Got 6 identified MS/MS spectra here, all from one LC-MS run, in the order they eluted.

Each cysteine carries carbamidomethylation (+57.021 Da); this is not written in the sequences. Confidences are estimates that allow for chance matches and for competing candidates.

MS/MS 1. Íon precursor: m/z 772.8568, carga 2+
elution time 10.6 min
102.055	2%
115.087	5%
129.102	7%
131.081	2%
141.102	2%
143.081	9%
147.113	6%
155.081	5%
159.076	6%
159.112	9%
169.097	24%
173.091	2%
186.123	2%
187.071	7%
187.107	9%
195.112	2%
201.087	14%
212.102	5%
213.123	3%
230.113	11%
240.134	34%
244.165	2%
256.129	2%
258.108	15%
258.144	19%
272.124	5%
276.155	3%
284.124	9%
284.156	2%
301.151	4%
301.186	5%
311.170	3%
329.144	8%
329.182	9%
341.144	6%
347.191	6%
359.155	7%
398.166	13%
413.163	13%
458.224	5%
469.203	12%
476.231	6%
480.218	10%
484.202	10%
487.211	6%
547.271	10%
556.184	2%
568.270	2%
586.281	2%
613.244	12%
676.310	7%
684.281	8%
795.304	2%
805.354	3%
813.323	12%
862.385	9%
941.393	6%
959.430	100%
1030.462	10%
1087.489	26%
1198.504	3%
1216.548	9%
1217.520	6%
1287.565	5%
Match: VSAAEGAPGEEAEAEK
Probability correct: 99%
Elemental formula: C63H101N17O28
Organism: Homo sapiens
Fragment matches:
102.055: E immonium
115.087: internal-AA-CO
129.102: y1-H2O
131.081: internal-SA-CO
143.081: internal-AA
147.113: y1
155.081: internal-PG
159.076: internal-SA
159.112: a2
169.097: b2-H2O
173.091: internal-AE-CO
187.071: internal-EG
187.107: b2
201.087: internal-AE
212.102: internal-SAA-H2O
230.113: internal-SAA
240.134: b3-H2O
258.108: internal-AEG
258.144: b3
272.124: internal-AAE
276.155: y2
284.124: internal-PGE
301.186: a4
311.170: b4-H2O
329.144: internal-AAEG
329.182: b4
347.191: y3
359.155: internal-SAAE
413.163: internal-PGEE
458.224: b5
476.231: y4
480.218: y9++
484.202: internal-PGEEA
547.271: y5
568.270: b7-H2O
586.281: b7
613.244: internal-PGEEAE
676.310: y6
805.354: y7
862.385: y8
959.430: y9
1030.462: y10
1087.489: y11
1287.565: y13

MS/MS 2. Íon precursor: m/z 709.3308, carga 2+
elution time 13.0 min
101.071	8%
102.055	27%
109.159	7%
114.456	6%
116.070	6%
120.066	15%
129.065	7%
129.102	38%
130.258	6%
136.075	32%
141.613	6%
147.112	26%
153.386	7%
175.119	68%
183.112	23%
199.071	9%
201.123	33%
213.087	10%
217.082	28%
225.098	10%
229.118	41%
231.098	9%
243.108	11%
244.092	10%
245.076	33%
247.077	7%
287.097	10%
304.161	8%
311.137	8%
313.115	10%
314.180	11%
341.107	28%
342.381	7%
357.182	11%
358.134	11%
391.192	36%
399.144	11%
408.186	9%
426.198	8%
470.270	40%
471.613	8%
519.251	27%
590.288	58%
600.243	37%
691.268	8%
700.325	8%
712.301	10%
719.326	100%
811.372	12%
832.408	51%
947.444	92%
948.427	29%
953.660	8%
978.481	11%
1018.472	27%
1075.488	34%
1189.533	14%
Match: LDNGADIEAQSER
Probability correct: 99%
Elemental formula: C56H92N18O25
Organism: Homo sapiens
Fragment matches:
101.071: Q immonium
102.055: E immonium
129.065: internal-GA
175.119: y1
199.071: internal-SE-H2O
201.123: a2
217.082: internal-SE
229.118: b2
243.108: internal-NGA
244.092: internal-GAD
287.097: internal-DNG
304.161: y2
358.134: internal-DNGA
391.192: y3
519.251: y4
590.288: y5
700.325: p-H2O++
719.326: y6
832.408: y7
947.444: y8
1018.472: y9
1075.488: y10
1189.533: y11

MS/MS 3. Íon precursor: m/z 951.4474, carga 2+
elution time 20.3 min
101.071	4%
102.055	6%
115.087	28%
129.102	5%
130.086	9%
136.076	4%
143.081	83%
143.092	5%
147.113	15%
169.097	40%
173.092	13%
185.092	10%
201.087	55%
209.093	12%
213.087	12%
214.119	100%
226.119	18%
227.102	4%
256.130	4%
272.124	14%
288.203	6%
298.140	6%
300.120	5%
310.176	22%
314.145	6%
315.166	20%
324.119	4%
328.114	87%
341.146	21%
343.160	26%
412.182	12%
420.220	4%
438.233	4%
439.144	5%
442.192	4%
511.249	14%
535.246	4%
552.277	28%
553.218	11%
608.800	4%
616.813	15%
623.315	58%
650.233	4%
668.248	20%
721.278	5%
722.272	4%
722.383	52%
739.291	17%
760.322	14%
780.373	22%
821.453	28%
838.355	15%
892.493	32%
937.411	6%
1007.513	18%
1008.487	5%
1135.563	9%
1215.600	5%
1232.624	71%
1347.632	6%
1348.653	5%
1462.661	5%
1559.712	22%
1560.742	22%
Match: AAAEPDDPQDAVVANQYK
Probability correct: 99%
Elemental formula: C81H124N22O31
Organism: Homo sapiens
Fragment matches:
101.071: Q immonium
102.055: E immonium
115.087: a2
129.102: y1-H2O
130.086: y1-NH3
136.076: Y immonium
143.081: b2
147.113: y1
173.092: internal-AE-CO
185.092: internal-PD-CO
201.087: internal-AE
209.093: internal-EP-H2O
213.087: internal-PD
214.119: b3
226.119: internal-PQ
227.102: internal-EP
272.124: internal-AAE
298.140: internal-AEP
310.176: y2
314.145: internal-ANQ
315.166: a4
328.114: internal-PDD
341.146: internal-DPQ
343.160: b4
412.182: internal-PQDA
438.233: y3
511.249: internal-PQDAV
535.246: y4-NH3
552.277: y4
616.813: y11++
623.315: y5
668.248: internal-PDDPQD
722.383: y6
780.373: y14++
821.453: y7
892.493: y8
1007.513: y9
1135.563: y10
1215.600: y11-NH3
1232.624: y11
1347.632: y12
1462.661: y13
1559.712: y14

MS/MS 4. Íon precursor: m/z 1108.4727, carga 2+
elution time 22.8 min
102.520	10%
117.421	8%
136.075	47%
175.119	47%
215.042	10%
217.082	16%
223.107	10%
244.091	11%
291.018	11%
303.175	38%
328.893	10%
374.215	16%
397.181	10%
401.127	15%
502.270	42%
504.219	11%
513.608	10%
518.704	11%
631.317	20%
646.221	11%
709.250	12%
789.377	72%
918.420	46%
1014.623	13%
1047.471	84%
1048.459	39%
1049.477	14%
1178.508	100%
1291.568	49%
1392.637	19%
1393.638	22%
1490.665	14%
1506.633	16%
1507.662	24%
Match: YSSEDQNTLMEESAEQAQR
Probability correct: 99%
Elemental formula: C88H138N26O39S
Organism: Homo sapiens
Fragment matches:
136.075: Y immonium
175.119: y1
217.082: internal-SE
223.107: a2
244.091: internal-DQ
303.175: y2
374.215: y3
502.270: y4
631.317: y5
789.377: y7
918.420: y8
1047.471: y9
1178.508: y10
1392.637: y12
1393.638: y12 M+1

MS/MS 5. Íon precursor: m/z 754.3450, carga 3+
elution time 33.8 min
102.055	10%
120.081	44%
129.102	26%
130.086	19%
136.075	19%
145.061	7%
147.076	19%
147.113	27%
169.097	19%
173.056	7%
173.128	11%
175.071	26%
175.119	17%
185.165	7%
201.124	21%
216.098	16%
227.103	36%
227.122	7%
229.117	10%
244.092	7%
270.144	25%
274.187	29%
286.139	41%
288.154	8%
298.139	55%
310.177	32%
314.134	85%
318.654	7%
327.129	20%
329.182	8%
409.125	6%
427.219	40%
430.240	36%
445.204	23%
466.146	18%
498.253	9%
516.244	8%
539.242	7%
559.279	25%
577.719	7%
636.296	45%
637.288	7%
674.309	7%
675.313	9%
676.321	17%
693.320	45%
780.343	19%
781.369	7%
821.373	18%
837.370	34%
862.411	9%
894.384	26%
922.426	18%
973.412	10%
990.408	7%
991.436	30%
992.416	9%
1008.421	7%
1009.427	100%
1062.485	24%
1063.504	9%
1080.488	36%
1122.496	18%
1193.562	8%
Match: SSLDFSQSSSLLN(deam)GGSGPGGDYK
Probability correct: 99%
Elemental formula: C95H145N25O39
Organism: Homo sapiens
Fragment matches:
120.081: F immonium
129.102: y1-H2O
130.086: y1-NH3
136.075: Y immonium
147.076: a2
147.113: y1
175.071: b2
270.144: b3-H2O
286.139: internal-LN(deam)G
288.154: b3
310.177: y2
318.654: y6++
327.129: internal-PGGD
539.242: y5
636.296: y6
637.288: b6
675.313: y7-H2O
693.320: y7
780.343: y8
837.370: y9
894.384: y10
1008.421: b10-H2O
1009.427: y11
1122.496: y12

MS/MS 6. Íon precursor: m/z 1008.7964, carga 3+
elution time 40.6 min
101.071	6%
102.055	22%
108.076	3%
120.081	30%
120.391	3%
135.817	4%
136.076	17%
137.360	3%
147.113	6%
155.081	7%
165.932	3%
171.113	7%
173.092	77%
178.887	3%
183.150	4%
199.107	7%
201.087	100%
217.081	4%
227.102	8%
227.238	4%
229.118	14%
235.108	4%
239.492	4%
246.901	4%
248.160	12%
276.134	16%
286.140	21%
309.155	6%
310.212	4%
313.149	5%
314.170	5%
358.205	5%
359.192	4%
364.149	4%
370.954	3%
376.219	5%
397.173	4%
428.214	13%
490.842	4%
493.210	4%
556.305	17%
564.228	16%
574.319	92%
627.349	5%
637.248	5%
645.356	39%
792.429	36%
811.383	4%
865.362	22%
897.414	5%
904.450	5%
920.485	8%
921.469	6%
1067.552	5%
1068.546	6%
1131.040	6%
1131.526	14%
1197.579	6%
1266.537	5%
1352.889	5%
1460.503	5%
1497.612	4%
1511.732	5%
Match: AELGDYDPEEHGSIDLSEFQFAPTQTK
Probability correct: 90%
Elemental formula: C133H194N32O49
Organism: Homo sapiens
Fragment matches:
101.071: Q immonium
102.055: E immonium
120.081: F immonium
136.076: Y immonium
147.113: y1
171.113: internal-LG
173.092: a2
199.107: internal-PT
201.087: b2
217.081: internal-SE
227.102: internal-PE
229.118: internal-ID
248.160: y2
276.134: internal-FQ
286.140: internal-LGD
314.170: b3
358.205: y3-H2O
359.192: y3-NH3
364.149: internal-SEF
376.219: y3
428.214: internal-PTQT
556.305: y5-H2O
574.319: y5
627.349: y6-H2O
645.356: y6
792.429: y7
920.485: y8
1067.552: y9
1131.040: y20++
1511.732: y13

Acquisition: Species sampled: Homo sapiens. Recorded for this sample: run type: fraction series; material: post-mortem brain tissue; clinical group: dementia; fraction: ERLIC fraction 15. Which fragmentation method? HCD.